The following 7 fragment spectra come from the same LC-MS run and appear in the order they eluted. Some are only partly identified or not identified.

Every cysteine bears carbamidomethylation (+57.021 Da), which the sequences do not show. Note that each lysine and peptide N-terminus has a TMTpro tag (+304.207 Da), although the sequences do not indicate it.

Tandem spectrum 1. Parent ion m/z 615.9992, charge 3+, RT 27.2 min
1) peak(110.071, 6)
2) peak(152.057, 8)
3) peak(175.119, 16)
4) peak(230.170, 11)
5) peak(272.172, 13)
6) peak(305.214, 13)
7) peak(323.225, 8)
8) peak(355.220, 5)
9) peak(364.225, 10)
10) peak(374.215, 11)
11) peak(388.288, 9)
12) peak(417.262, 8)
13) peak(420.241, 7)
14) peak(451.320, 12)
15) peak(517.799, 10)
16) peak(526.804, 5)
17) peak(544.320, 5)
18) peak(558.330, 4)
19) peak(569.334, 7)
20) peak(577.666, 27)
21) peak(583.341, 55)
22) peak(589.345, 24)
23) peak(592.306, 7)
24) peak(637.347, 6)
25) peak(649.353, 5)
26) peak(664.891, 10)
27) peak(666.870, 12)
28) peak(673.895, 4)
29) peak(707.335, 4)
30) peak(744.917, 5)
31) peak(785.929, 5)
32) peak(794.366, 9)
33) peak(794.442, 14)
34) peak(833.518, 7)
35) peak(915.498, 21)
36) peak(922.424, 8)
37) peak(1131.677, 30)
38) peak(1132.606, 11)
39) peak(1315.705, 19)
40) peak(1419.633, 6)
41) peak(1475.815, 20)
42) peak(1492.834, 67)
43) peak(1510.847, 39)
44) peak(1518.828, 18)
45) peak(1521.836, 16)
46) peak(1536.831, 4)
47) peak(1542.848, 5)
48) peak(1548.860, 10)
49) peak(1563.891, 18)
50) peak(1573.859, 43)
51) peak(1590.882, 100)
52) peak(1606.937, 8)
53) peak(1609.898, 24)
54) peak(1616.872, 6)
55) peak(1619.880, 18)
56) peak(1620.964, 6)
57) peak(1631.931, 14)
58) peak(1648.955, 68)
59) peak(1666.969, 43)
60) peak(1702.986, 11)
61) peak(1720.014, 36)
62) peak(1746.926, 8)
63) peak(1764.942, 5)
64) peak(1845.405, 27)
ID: DAGRQT[Phospho]PERK [very likely]
Elemental formula: C62[13C]14H131N20[15N]4O26P
Bond coverage: 3 of 9
Neutral mass: 1844.976 Da
Residues whose order the peaks leave open: A2-T6, P7-R9
Fragment annotation:
mz,ion
451.320,y(1)
833.518,y(4)
417.262,y(4)^2
420.241,b(1)
664.891,y(9)-H3PO4^2
915.498,b(6)-H3PO4
649.353,b(9)-H3PO4^2
583.341,precursor-H3PO4^3
305.214,cleaved tag

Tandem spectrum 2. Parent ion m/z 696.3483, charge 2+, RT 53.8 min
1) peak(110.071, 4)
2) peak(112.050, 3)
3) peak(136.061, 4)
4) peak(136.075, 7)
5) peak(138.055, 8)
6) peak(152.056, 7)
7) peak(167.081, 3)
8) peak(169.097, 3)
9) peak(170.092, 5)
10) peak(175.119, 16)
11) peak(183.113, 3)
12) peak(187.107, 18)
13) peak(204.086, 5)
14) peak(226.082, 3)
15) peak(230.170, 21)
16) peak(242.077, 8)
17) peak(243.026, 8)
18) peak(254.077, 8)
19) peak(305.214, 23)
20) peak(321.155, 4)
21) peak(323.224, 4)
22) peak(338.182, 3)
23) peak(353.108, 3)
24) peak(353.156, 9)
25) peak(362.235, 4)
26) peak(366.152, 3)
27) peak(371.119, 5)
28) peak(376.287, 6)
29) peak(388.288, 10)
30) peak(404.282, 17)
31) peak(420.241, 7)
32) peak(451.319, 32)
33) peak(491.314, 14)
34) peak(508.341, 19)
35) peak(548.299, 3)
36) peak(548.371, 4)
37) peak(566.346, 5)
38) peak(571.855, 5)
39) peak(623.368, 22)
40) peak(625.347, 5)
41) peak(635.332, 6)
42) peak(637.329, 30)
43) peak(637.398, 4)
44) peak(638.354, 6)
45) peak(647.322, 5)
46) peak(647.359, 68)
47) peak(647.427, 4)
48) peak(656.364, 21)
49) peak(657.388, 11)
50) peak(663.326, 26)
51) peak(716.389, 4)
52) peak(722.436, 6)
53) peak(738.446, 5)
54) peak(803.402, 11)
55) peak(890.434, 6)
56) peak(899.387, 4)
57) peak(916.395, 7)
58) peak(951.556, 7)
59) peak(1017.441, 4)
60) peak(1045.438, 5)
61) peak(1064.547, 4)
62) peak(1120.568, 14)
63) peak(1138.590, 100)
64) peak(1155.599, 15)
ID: VSPS[Phospho]PTTYR [near certain]
Elemental formula: C52[13C]7H96N13[15N]2O21P
Bond coverage: 5 of 8
Neutral mass: 1390.682 Da
Residues whose order the peaks leave open: P3-S4, P5-T7
Fragment annotation:
mz,ion
175.119,y(1)
338.182,y(2)
637.329,y(5)
404.282,b(1)
491.314,b(2)
321.155,y(2)-NH3
803.402,y(7)-H3PO4
890.434,y(8)-H3PO4
657.388,b(4)-H3PO4
376.287,a(1)
647.359,precursor-H3PO4^2
136.075,imm Y
305.214,cleaved tag

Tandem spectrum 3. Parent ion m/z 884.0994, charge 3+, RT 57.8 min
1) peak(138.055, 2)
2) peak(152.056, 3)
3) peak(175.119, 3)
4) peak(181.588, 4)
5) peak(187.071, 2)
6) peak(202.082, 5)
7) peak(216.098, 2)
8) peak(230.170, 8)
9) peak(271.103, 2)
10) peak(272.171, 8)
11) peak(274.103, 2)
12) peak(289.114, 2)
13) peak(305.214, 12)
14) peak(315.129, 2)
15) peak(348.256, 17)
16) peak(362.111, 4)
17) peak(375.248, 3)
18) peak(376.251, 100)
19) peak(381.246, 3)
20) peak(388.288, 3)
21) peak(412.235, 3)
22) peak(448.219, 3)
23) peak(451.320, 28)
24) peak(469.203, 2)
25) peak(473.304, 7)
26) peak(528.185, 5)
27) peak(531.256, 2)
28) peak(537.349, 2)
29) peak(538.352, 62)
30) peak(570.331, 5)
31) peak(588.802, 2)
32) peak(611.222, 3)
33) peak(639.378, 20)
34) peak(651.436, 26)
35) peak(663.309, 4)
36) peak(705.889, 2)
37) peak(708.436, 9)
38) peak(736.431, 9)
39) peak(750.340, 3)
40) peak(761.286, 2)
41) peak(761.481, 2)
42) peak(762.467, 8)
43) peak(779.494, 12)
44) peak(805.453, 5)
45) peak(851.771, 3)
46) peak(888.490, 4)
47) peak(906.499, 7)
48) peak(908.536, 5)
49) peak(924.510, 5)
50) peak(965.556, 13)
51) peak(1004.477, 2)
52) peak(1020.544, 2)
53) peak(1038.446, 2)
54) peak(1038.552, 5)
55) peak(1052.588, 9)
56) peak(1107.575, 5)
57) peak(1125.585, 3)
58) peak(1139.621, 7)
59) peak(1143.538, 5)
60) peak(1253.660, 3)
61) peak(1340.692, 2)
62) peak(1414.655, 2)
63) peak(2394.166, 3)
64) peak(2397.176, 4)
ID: APPS[Phospho]PSTNSSSNSSGEQLSK [very likely]
Elemental formula: C94[13C]14H179N26[15N]4O44P
Bond coverage: 12 of 19
Neutral mass: 2649.276 Da
Residues whose order the peaks leave open: P3-S10
Fragment annotation:
mz,ion
451.320,y(1)
538.352,y(2)
651.436,y(3)
779.494,y(4)
908.536,y(5)
965.556,y(6)
1052.588,y(7)
1139.621,y(8)
1253.660,y(9)
1340.692,y(10)
376.251,b(1)
473.304,b(2)
761.481,y(4)-H2O
762.467,y(4)-NH3
381.246,y(4)-H2O^2
639.378,b(4)-H3PO4
736.431,b(5)-H3PO4
924.510,b(7)-H3PO4
1004.477,b(7)-H2O
1038.552,b(8)-H3PO4
1125.585,b(9)-H3PO4
348.256,a(1)
187.071,int. GE
202.082,int. NS
216.098,int. TN
271.103,int. NSS-H2O
274.103,int. SGE
289.114,int. NSS
315.129,int. GEQ
362.111,int. PPS[Phospho]
305.214,cleaved tag

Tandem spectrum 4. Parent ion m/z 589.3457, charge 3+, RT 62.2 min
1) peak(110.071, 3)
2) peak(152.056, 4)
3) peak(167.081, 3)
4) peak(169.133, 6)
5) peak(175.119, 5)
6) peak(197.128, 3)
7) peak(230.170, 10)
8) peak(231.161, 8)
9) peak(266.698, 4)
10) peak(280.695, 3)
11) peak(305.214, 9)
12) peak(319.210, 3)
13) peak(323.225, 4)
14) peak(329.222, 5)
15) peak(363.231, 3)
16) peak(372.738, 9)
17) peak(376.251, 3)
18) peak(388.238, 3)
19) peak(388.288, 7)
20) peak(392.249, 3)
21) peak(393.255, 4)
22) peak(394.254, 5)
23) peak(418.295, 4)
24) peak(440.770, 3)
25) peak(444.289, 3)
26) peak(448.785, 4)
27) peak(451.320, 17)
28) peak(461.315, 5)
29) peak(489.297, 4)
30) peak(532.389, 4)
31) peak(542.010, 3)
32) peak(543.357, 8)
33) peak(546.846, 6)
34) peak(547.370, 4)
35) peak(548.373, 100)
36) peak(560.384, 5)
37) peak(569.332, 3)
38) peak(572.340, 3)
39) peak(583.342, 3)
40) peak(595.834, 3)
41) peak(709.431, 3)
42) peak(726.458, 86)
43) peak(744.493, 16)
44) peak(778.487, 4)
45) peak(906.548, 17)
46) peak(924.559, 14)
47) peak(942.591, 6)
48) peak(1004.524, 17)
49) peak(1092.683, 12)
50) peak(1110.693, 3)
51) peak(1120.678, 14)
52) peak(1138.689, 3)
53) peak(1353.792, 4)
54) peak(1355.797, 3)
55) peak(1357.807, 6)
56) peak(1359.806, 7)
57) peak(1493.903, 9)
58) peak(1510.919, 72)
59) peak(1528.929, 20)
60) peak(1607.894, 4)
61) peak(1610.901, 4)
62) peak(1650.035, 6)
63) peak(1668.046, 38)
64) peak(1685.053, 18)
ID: RVPS[Phospho]PTPVPK [very likely]; RVPSPT[Phospho]PVPK [long shot]
The site of the modification is ambiguous.
Elemental formula: C65[13C]14H135N16[15N]4O22P
Bond coverage: 7 of 9
Neutral mass: 1765.015 Da
Residues whose order the peaks leave open: P5-T6, P7-V8
Fragment annotation (best match):
mz,ion
451.320,y(1)
548.373,y(2)
744.493,y(4)
942.591,y(6)
461.315,b(1)
231.161,b(1)^2
560.384,b(2)
280.695,b(2)^2
329.222,b(3)^2
543.357,b(2)-NH3
726.458,b(4)-H3PO4
924.559,b(6)-H3PO4
1004.524,b(6)-H2O
1120.678,b(8)-H3PO4
532.389,a(2)
583.342,precursor-H2O^3
169.133,int. VP-CO
197.128,int. VP
305.214,cleaved tag

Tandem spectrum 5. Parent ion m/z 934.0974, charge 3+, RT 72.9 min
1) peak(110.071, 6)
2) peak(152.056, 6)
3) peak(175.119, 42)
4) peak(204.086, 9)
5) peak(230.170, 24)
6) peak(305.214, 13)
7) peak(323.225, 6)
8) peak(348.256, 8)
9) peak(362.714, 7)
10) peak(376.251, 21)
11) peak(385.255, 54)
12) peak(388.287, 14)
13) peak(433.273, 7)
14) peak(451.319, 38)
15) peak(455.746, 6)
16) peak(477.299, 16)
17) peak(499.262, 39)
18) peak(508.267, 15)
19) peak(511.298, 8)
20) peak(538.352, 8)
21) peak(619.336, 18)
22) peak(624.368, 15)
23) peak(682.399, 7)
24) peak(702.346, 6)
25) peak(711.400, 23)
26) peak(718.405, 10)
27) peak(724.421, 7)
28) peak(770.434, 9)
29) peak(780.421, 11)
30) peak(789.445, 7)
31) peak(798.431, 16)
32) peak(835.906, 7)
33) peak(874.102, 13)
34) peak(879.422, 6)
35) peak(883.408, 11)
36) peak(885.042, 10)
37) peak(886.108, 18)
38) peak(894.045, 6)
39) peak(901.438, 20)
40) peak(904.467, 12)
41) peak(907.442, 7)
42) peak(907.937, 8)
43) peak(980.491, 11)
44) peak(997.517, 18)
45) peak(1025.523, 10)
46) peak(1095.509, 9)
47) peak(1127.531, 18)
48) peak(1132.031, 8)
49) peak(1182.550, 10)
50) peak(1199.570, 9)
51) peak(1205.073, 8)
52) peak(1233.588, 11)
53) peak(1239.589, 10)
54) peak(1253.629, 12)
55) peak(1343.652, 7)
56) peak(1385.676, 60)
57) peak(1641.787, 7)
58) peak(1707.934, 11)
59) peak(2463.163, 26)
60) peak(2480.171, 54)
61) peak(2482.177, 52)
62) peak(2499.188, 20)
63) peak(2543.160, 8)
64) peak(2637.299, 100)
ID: ATFSSM[Oxidation]SGLDSVSDSGEGRGS[Phospho]PLR [near certain]
Elemental formula: C105[13C]7H184N31[15N]2O46PS
Bond coverage: 7 of 23
Neutral mass: 2799.270 Da
Residues whose order the peaks leave open: M6-S21, P22-L23
Fragment annotation:
mz,ion
175.119,y(1)
385.255,y(3)
376.251,b(1)
477.299,b(2)
624.368,b(3)
711.400,b(4)
798.431,b(5)
511.298,y(5)-H3PO4
724.421,y(7)-H3PO4
362.714,y(7)-H3PO4^2
455.746,y(9)-H3PO4^2
997.517,y(10)-H3PO4
499.262,y(10)-H3PO4^2
1199.570,y(12)-H3PO4
1385.676,y(14)-H3PO4
835.906,y(17)-H3PO4^2
879.422,y(18)-H3PO4^2
780.421,b(5)-H2O
1025.523,b(8)-CH4SO
1253.629,b(10)-CH4SO
1641.787,b(14)-CH4SO
348.256,a(1)
770.434,a(5)
901.438,precursor-H3PO4^3
305.214,cleaved tag

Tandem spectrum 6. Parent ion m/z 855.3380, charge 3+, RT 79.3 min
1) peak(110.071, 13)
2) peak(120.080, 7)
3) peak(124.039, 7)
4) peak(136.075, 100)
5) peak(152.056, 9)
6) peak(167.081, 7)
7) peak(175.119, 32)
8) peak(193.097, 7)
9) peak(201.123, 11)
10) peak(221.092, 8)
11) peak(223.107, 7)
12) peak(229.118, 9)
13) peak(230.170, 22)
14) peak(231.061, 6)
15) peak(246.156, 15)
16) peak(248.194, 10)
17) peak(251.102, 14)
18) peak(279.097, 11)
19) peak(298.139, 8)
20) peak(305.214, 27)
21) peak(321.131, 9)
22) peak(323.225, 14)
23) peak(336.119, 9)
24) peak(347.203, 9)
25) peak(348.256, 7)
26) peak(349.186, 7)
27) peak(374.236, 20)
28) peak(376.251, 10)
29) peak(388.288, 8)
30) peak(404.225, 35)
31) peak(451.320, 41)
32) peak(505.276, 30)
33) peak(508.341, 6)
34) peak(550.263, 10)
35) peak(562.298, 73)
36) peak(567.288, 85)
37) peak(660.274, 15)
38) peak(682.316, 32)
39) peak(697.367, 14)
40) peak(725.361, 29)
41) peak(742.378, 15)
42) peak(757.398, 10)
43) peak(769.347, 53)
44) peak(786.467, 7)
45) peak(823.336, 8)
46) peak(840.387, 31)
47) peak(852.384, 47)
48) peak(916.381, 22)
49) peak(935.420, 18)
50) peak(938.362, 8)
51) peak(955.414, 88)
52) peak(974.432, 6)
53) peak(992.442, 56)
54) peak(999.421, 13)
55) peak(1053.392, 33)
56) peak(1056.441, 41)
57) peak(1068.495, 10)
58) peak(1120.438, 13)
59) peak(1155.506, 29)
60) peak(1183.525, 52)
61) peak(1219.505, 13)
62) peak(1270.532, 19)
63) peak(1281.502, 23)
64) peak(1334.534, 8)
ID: S[Phospho]MGYDDLDYGM[Oxidation]M[Oxidation]SDYGTAR [near certain]
Elemental formula: C97[13C]7H156N23[15N]2O42PS3
Bond coverage: 14 of 18
Neutral mass: 2562.992 Da
Residues whose order the peaks leave open: S1-G3, L7-D8, G10-M11
Fragment annotation:
mz,ion
175.119,y(1)
246.156,y(2)
347.203,y(3)
404.225,y(4)
567.288,y(5)
682.316,y(6)
769.347,y(7)
916.381,y(8)
1120.438,y(10)
660.274,b(3)
823.336,b(4)
938.362,b(5)
1053.392,b(6)
1281.502,b(8)
550.263,y(5)-NH3
852.384,y(8)-CH4SO
999.421,y(9)-CH4SO
1056.441,y(10)-CH4SO
1219.505,y(11)-CH4SO
1334.534,y(12)-CH4SO
505.276,b(2)-H3PO4
562.298,b(3)-H3PO4
725.361,b(4)-H3PO4
840.387,b(5)-H3PO4
955.414,b(6)-H3PO4
1068.495,b(7)-H3PO4
1183.525,b(8)-H3PO4
193.097,int. GY-CO
201.123,int. DL-CO
221.092,int. GY
229.118,int. DL
231.061,int. DD
251.102,int. YD-CO
279.097,int. YD
336.119,int. GYD
136.075,imm Y
305.214,cleaved tag

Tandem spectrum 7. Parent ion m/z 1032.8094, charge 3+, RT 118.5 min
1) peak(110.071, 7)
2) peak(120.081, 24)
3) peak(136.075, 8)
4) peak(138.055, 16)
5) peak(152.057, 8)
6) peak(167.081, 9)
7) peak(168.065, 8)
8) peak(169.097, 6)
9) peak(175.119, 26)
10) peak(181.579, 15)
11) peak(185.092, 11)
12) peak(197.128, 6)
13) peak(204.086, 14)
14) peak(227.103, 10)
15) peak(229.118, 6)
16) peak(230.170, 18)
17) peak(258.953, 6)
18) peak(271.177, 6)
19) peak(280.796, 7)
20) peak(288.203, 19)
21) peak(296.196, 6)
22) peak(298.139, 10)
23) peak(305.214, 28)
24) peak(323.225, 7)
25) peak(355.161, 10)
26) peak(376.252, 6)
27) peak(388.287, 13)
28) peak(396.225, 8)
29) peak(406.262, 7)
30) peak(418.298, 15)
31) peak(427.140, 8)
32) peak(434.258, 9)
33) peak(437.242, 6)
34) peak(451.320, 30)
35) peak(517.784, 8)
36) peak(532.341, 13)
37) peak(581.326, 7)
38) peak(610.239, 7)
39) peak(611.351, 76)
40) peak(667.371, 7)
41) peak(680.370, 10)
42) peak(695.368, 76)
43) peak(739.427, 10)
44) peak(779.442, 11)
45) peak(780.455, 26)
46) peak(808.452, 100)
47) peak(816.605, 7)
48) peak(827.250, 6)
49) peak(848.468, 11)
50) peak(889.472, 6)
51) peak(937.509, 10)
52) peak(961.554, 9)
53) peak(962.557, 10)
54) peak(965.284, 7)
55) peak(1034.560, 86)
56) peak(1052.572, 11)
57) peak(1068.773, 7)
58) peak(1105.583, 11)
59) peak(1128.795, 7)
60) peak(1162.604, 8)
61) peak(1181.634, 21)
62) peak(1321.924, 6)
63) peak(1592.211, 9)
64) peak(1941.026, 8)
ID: EFNIPEAGSS[Phospho]CGALFPSAVS[Phospho]PPELR [toss-up]; EFNIPEAGS[Phospho]SCGALFPSAVS[Phospho]PPELR [toss-up]
The site of the modification is ambiguous.
Neutral mass: 3095.406 Da
Fragment annotation (best match):
mz,ion
175.119,y(1)
288.203,y(2)
611.351,y(5)
434.258,b(1)
581.326,b(2)
695.368,b(3)
808.452,b(4)
1105.583,b(7)
1162.604,b(8)
271.177,y(2)-NH3
680.370,y(6)-H3PO4
779.442,y(7)-H3PO4
937.509,y(9)-H3PO4
517.784,y(10)-H3PO4^2
1181.634,y(11)-H3PO4
406.262,a(1)
667.371,a(3)
780.455,a(4)
167.081,int. PS-H2O
185.092,int. PS
227.103,int. PE
298.139,int. PEA
355.161,int. PEAG
437.242,int. PPEL
120.081,imm F
305.214,cleaved tag

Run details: The sample was sourced from Mus musculus. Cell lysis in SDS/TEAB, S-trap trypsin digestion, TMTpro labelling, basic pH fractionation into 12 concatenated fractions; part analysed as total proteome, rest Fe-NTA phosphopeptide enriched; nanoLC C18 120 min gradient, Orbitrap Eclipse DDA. Sample conditions: material: chondrocytes; extract: phosphopeptide enriched (Fe-NTA); fraction: 05. Proteins were proteolysed with trypsin.